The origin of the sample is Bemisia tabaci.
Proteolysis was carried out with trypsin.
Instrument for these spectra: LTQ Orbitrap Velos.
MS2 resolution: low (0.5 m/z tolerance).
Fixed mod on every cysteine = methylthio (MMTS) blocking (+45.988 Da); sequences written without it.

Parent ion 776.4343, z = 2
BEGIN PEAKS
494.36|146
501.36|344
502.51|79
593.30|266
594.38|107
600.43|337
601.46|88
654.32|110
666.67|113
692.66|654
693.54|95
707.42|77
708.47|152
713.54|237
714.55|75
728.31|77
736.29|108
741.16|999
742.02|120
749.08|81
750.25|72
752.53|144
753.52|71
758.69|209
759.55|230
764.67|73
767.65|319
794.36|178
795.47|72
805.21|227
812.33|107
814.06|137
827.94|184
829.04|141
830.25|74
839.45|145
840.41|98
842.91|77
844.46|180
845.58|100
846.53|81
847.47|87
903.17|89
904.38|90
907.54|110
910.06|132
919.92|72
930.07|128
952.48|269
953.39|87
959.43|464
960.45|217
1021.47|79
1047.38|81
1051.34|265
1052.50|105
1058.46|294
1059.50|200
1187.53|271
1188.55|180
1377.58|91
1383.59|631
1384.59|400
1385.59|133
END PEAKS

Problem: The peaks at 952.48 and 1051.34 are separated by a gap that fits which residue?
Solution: gap=98.86; residue=valine (V); residue mass=99.07

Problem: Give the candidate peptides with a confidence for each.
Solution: APPVEVDMLVNLVR (confident)

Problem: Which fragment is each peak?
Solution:
y4 501.36
y5 600.43
y6 713.54
y7 844.46
y8 959.43
y9 1058.46
y10 1187.53
y12 1383.59
y12++ 692.66
y13++ 741.16
b5 494.36
b6 593.30
b7 708.47
b8 839.45
b9 952.48
b10 1051.34
b13 1377.58
prec-H2O++ 767.65
y4 M+1 502.51
b6 M+1 594.38
y5 M+1 601.46
y6 M+1 714.55
b8 M+1 840.41
y7 M+1 845.58
b9 M+1 953.39
y8 M+1 960.45
b10 M+1 1052.50
y9 M+1 1059.50
y10 M+1 1188.55
y12 M+1 1384.59

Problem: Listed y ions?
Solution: y4, y5, y6, y7, y8, y9, y10, y12 and y13.

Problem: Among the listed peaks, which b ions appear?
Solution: b5, b6, b7, b8, b9, b10 and b13.

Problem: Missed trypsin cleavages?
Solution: No missed sites.